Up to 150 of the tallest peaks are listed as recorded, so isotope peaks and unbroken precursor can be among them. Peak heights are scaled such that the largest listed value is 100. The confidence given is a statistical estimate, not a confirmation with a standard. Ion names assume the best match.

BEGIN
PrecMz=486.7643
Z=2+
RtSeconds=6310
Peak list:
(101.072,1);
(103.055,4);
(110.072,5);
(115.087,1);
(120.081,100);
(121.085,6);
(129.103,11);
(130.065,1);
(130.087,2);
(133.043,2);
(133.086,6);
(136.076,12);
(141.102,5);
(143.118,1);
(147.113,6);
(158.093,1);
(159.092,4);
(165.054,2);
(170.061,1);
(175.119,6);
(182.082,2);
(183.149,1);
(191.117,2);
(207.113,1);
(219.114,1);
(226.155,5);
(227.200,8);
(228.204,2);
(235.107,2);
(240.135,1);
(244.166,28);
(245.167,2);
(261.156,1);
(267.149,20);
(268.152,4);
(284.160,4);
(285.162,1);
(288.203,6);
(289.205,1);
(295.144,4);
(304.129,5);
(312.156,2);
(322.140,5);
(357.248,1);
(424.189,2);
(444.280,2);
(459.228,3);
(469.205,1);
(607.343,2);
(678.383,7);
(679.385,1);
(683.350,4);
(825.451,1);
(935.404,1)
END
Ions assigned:
F immonium	120.081
y2	244.166
a2	267.149
Y immonium	136.076
y1-H2O	129.103
y6	678.383
y1	147.113
F immonium isotope	121.085
internal AYS-H2O	304.129
y2-H2O	226.155
internal AYS	322.140
b2	295.144
a2 isotope	268.152
internal AY	235.107
y5	607.343
y1-NH3	130.087
y4	444.280
y2 isotope	245.167
internal FA-CO	191.117
y6 isotope	679.385
internal AY-CO	207.113
internal FA	219.114
y3	357.248
y7	825.451
internal FAYS	469.205
Likeliest peptide: FFAYSLPK, 99%
Modified residues: none; Calculated mass: 971.5117 Da; Bonds covered: 7 of 7; Neutral mass: 971.514 Da; Residues the ladder does not order: none

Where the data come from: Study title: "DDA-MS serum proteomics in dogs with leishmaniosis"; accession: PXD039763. The material is from Canis lupus familiaris. Pooled serum digested with trypsin, optionally ProteoMiner-enriched or SCX-fractionated (100, 200, 400 mM NH4HCO3); iRT peptides added; nanoLC 120 min gradient, Q Exactive Plus DDA Top10. Sample details: material: serum; extract: SCX elution 100 mM NH4HCO3. The sample was digested using trypsin.